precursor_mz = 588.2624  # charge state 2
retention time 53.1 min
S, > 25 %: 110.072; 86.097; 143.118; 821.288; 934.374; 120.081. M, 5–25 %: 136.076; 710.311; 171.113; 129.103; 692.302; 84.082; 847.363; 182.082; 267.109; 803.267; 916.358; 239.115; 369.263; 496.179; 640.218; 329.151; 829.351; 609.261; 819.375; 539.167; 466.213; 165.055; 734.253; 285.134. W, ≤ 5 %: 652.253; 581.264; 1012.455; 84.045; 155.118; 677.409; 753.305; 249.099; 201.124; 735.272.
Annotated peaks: {"182.082": "y_1", "329.151": "y_2", "466.213": "y_3", "267.109": "b_2", "496.179": "b_4", "609.261": "b_5", "710.311": "b_6", "847.363": "b_7", "249.099": "b_2-H2O", "692.302": "b_6-H2O", "829.351": "b_7-H2O", "239.115": "a_2", "819.375": "a_7", "285.134": "internal-HF", "84.045": "E-H2O immonium", "86.097": "L/I immonium", "110.072": "H immonium", "120.081": "F immonium", "136.076": "Y immonium"}
Top candidate: HENDITHFY - 99%
Mods: none
Molecular formula: C53H70N14O17
Theoretical neutral mass: 1174.5043 Da
Error: +5.0 ppm
Intensity explained: 57%
Cleavages seen: 6 of 8
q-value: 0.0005
Taxon: Homo sapiens

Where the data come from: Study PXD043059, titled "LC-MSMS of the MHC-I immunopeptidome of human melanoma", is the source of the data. Species sampled: Homo sapiens. Sample details: extract: MHC class I immunoprecipitated peptides. Which protease was used? None; the peptides were measured undigested. MS instrument: orbitrap.